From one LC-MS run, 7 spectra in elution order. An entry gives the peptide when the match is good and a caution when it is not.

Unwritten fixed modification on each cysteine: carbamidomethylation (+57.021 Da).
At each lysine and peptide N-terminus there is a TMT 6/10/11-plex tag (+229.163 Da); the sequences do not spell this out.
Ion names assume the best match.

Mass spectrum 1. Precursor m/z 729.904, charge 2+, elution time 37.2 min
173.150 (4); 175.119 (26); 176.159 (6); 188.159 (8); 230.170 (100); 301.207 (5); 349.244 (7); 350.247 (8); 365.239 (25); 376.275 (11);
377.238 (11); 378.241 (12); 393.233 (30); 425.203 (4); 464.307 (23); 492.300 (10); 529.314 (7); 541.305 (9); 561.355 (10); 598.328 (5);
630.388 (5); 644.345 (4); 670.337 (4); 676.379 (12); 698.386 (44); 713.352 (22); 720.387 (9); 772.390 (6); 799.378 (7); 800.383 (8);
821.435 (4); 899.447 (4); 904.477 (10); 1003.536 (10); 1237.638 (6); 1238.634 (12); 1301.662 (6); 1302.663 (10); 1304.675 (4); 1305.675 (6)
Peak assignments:
230.170	whole tag
365.239	a1
376.275	y1
393.233	b1
561.355	y3
670.337	b3
799.378	b4
Assignment: YYNEVGQK (high)

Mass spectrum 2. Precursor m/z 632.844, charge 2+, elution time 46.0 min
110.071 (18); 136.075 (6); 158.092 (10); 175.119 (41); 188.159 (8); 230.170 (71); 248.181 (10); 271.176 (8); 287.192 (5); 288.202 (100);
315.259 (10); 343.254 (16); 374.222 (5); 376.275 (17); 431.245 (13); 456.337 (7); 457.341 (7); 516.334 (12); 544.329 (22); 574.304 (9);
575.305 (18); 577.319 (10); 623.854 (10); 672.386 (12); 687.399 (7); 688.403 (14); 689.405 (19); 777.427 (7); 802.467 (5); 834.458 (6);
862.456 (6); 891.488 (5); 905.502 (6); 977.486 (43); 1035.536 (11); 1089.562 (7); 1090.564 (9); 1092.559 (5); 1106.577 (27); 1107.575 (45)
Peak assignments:
158.092	y1-NH3
175.119	y1
230.170	whole tag
271.176	y2-NH3
287.192	b1
288.202	y2
374.222	b2
431.245	b3
516.334	a4
544.329	b4
672.386	b5
862.456	b6
977.486	b7
1090.564	b8
Assignment: GSGIQW[Trp->Kynurenin]DLR (fairly high)

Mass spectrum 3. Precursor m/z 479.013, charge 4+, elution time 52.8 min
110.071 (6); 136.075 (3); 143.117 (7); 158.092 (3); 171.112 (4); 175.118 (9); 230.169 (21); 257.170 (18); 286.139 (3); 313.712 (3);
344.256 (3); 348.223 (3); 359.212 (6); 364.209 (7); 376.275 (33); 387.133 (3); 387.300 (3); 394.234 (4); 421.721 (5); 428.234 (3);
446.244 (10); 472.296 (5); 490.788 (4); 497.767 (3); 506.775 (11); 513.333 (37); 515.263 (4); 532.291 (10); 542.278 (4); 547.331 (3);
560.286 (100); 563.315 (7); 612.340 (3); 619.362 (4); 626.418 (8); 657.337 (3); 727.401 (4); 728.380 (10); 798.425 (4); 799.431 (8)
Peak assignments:
110.071	imm(H)
143.117	internal-LG-CO
171.112	internal-LG
230.169	whole tag
257.170	y2++
286.139	internal-GID
313.712	y3++
359.212	b1
376.275	y1
428.234	b2-H2O
446.244	b2
513.333	y2
532.291	a3
542.278	b3-H2O
560.286	b3
626.418	y3
657.337	b4
728.380	b5
Assignment: ESNPALGIDCLHK isolated at M+1 (fairly high)

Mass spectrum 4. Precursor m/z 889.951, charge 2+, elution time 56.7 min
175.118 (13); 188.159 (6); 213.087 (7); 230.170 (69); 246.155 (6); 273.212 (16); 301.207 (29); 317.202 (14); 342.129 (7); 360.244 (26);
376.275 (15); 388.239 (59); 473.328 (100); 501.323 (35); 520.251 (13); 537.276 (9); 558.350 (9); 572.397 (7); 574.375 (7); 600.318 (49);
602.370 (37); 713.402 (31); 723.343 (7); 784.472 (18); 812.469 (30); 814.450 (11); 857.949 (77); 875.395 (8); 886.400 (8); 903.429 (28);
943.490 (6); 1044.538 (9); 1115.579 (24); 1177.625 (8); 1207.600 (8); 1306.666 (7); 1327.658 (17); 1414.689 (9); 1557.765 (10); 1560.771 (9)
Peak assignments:
175.118	y1
230.170	whole tag
246.155	y2
273.212	a1
301.207	b1
360.244	a2
388.239	b2
520.251	y4-NH3
537.276	y4
600.318	b4
713.402	b5
723.343	y6
784.472	a6
812.469	b6
857.949	prec-CH4SO++
903.429	y8-CH4SO
1115.579	y10-CH4SO
1327.658	y12-CH4SO
1414.689	b11-H2O
Assignment: ASPDLVPM[Oxidation]GEW[Trp->Kynurenin]TAR (fairly high)

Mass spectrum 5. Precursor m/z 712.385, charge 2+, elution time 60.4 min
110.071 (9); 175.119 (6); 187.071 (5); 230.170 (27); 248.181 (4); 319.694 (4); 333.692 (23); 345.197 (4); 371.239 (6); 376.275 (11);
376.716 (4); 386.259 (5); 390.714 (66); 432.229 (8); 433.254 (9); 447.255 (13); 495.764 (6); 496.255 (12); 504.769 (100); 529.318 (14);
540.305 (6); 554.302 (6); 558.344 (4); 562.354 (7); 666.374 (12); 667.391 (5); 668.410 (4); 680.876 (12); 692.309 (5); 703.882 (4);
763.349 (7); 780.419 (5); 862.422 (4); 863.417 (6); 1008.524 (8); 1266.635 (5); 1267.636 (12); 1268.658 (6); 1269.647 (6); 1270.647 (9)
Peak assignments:
230.170	whole tag
376.275	y1
432.229	b2
562.354	y2
692.309	b4
763.349	b5
862.422	b6
Assignment: SDMEAVWK (fairly high)

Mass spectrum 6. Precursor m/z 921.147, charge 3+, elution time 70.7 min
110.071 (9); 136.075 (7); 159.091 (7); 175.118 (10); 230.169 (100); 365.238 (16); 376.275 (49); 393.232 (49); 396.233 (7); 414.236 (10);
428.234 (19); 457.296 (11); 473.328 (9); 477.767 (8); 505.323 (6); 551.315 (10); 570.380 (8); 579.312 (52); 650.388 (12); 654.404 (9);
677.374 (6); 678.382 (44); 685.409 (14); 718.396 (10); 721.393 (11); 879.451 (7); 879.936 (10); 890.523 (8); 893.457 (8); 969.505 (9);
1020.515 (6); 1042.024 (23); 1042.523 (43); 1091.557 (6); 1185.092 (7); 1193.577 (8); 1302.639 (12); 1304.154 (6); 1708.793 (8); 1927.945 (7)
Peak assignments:
136.075	imm(Y)
159.091	imm(W)
230.169	whole tag
365.238	a1
376.275	y1
393.232	b1
551.315	a2
579.312	b2
650.388	a3
678.382	b3
721.393	y4
879.451	y10++
1020.515	b12++
1042.024	y13++
1042.523	y13++ M+1
1091.557	y14++
Assignment: YWVPVEYEEEEKTEDK isolated at M+1 (fairly high)

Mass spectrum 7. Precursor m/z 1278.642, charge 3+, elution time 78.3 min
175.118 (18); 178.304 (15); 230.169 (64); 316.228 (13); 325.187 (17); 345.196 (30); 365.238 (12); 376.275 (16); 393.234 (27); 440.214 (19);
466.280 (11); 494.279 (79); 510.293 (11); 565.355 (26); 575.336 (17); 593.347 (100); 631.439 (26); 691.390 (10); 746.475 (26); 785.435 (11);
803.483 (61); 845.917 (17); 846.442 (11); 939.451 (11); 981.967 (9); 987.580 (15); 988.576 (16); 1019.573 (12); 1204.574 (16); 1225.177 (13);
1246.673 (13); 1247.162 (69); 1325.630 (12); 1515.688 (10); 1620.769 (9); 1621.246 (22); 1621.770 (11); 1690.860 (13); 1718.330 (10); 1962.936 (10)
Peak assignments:
175.118	y1
230.169	whole tag
316.228	y3++
325.187	internal-PVQ
365.238	a1
393.234	b1
440.214	internal-PVQD
466.280	a2
494.279	b2
510.293	y7++
565.355	a3
575.336	b3-H2O
593.347	b3
631.439	y3
746.475	y4
803.483	b5
981.967	y16++
987.580	b7
988.576	b7 M+1
1019.573	y7
1962.936	y16
Assignment: YTVPLPSPVQDSENLSGESGSFYEGTDDKVR isolated at M+2 (medium); alternatively YTVPLPSPVQDSEN[Deamidated]LSGESGSFYEGTDDKVR isolated at M+1 (very low)
Either deamidation, or the instrument picked a heavier isotope.

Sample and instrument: The study covers Homo sapiens and Mus musculus. Sample details: method: TMT isobaric labelling, high pH reversed-phase fractionation, nanoLC-MS/MS DDA; fraction: fraction 11. Cleavage enzyme: trypsin. Acquired with HCD fragmentation.